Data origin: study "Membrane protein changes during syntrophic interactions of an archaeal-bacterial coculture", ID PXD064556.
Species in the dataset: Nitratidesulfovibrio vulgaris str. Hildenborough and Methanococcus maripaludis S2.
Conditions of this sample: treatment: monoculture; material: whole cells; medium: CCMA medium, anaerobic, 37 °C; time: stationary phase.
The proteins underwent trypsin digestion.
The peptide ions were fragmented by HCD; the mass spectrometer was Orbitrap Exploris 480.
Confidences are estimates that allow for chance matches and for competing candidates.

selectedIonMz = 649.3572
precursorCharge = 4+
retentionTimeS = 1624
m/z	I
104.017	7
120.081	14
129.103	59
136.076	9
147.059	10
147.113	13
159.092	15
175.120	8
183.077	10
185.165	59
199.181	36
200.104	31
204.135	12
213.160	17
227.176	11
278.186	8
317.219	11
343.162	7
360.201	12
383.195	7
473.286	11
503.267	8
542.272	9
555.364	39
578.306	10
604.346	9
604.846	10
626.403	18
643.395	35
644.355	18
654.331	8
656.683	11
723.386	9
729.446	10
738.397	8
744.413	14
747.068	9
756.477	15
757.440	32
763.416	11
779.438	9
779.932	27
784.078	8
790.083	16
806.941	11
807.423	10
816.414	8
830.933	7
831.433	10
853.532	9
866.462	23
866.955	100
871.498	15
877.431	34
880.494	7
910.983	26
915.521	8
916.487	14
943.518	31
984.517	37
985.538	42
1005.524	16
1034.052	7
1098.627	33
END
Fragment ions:
175.120,y1
763.416,y7
910.983,y17^2+
984.517,y18^2+
656.683,y18^3+
1034.052,y19^2+
723.386,y20^3+
747.068,y21^3+
790.083,y22^3+
227.176,b2
199.181,a2
120.081,imm. F
Likeliest peptide: LIEATVFGAETKEDAKKASMSIVR
Estimated confidence: fairly high, 90%
Theoretical neutral mass: 2593.3785 Da
Precursor error: +8.1 ppm
Intensity explained: 17%
Bonds covered: 8 of 23
Taxon: Methanococcus maripaludis
Likely co-fragmented peptide: YRIPNIWKGDAESTIGK (3+), giving y1 147.113, y2 204.135, y3 317.219, b5 644.355, b6 757.440, y9 877.431, b7 943.518, y10 1005.524